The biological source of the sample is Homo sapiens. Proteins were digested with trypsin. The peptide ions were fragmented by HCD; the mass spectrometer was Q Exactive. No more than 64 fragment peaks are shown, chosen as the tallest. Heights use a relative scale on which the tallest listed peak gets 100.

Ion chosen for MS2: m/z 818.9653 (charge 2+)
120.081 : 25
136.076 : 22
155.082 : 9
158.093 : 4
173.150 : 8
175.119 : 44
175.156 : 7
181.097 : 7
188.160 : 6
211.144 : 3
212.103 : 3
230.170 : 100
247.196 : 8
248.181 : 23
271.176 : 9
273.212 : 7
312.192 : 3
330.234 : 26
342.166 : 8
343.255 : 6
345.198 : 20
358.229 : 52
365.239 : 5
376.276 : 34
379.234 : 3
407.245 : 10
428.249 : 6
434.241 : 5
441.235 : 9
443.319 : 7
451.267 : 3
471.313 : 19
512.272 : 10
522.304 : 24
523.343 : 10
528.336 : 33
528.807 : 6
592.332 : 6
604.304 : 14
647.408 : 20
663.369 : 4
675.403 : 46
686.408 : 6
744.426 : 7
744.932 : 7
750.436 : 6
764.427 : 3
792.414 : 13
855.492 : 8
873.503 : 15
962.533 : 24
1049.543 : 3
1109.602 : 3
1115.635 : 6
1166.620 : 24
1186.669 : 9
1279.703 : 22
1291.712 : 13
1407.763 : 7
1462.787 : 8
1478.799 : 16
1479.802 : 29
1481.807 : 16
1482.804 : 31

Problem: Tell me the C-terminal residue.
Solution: R = arginine.

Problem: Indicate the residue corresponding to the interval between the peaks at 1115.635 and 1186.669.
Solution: Gap of 71.034 observed, consistent with residue mass 71.037 for alanine (A).

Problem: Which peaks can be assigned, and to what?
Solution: 120.081 imm(F); 136.076 imm(Y); 158.093 y1-NH3; 175.119 y1; 230.170 tag ion; 271.176 y2-NH3; 312.192 internal-PTL; 330.234 a1; 358.229 b1; 434.241 y3-NH3; 441.235 internal-PTLE; 443.319 a2; 451.267 y3; 471.313 b2; 512.272 internal-PTLEA; 522.304 y4; 528.336 b3; 647.408 a4; 675.403 b4; 764.427 y6; 855.492 b6-H2O; 873.503 b6; 962.533 y8; 1109.602 y9; 1115.635 b8; 1166.620 y10; 1186.669 b9; 1279.703 y11

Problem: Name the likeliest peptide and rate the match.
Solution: (+229.16)-QLGFPTLEAYLR 99%

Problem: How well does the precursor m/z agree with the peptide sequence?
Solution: The theoretical m/z is 818.9666, which gives an error of -1.6 ppm.

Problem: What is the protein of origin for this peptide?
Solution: Tudor domain-containing protein 7 (TDRD7, Q8NHU6), residues 43 to 54.